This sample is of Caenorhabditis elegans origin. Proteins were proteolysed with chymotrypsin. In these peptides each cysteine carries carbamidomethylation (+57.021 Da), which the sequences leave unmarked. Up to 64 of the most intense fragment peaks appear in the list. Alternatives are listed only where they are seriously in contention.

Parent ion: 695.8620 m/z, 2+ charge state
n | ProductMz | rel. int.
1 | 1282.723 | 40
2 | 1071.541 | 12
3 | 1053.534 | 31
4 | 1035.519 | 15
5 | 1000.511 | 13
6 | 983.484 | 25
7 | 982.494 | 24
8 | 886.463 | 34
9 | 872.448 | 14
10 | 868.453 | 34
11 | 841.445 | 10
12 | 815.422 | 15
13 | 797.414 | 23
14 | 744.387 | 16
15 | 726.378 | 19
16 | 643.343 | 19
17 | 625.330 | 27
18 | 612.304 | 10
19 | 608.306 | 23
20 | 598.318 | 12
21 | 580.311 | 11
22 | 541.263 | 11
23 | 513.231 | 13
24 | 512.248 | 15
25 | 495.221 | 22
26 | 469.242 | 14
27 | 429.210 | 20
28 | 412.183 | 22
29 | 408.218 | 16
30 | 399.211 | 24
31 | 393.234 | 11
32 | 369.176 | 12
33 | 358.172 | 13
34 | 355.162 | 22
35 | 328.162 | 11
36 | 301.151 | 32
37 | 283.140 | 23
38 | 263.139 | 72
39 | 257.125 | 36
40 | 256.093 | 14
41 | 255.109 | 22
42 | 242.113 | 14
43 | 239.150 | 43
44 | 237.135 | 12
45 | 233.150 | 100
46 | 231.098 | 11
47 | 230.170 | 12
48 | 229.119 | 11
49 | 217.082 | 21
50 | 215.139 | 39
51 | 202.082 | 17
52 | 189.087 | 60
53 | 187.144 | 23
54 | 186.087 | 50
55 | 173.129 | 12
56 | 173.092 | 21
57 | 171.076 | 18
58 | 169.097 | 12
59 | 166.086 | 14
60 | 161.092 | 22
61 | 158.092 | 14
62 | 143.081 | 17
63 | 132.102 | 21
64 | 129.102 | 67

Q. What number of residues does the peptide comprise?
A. Peptide length = 14 residues.

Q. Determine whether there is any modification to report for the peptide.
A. Modifications to report: none.

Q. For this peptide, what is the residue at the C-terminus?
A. Residue: leucine or isoleucine (L/I).

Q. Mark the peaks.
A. 132.102 is y1; 143.081 is int. AA; 158.092 is int. AN-28; 161.092 is int. ST-28; 171.076 is int. ST-18; 173.092 is int. TA; 186.087 is int. AN; 189.087 is int. ST; 215.139 is y2-18; 233.150 is y2; 239.150 is b2-18; 257.125 is int. AAN; 301.151 is int. KDG; 328.162 is int. AANA; 355.162 is b3-17; 358.172 is int. TAAN; 399.211 is b8-18^2; 408.218 is b8^2; 412.183 is b4-17; 429.210 is b4; 512.248 is b5-18; 513.231 is b5-17; 625.330 is b6-18; 643.343 is b6; 726.378 is b7-18; 744.387 is b7; 797.414 is b8-18; 815.422 is b8; 868.453 is b9-18; 886.463 is b9; 982.494 is b10-18; 983.484 is b10-17; 1000.511 is b10; 1053.534 is b11-18; 1071.541 is b11

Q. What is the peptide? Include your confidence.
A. QKDGTITAANASTL (confidence 99%)

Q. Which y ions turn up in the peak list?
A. y1 and y2.